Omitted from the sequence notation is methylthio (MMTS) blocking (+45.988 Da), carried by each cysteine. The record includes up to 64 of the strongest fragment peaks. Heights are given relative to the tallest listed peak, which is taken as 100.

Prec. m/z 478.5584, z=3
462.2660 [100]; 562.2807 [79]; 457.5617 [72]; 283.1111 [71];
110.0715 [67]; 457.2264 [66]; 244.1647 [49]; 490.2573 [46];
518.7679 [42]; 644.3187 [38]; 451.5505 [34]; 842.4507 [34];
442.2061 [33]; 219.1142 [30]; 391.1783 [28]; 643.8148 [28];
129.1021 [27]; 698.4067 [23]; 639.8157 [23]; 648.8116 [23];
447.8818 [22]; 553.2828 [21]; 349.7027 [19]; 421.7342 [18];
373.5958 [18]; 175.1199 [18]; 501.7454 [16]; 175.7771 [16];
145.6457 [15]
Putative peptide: M(ox)YSGHGSHVTSVR
Probability correct: 99%
Monoisotopic mass: 1432.6517 Da | Precursor mass error: +1.1 ppm | Intensity explained: 69% | Backbone bonds with an ion: 8 of 12 | Precursor neutral mass: 1432.653 Da
Fragment matches: imm. H at 110.07, y1 at 175.12, a2 at 283.11, y6++ at 349.70, y8++ at 421.73, p-CH4SO+++ at 457.23, p-CH4SO+++ iso1 at 457.56, y4 at 462.27, y9++ at 490.26, y10++ at 518.77, y11-H2O++ at 553.28, y11++ at 562.28, y12++ at 643.81, y12++ iso1 at 644.32, y6 at 698.41, y8 at 842.45

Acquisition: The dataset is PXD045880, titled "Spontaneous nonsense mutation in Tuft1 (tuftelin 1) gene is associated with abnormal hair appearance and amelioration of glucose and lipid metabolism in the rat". Sample source (organism): Rattus norvegicus. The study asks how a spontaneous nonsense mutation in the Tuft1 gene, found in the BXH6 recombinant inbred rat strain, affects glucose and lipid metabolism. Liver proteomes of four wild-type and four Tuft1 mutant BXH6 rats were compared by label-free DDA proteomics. Sample conditions: strain: BXH6 recombinant inbred; material: liver; genotype: Tuft1 nonsense mutant. Cleaved with trypsin. Instrument and fragmentation method: Orbitrap Exploris 480, HCD.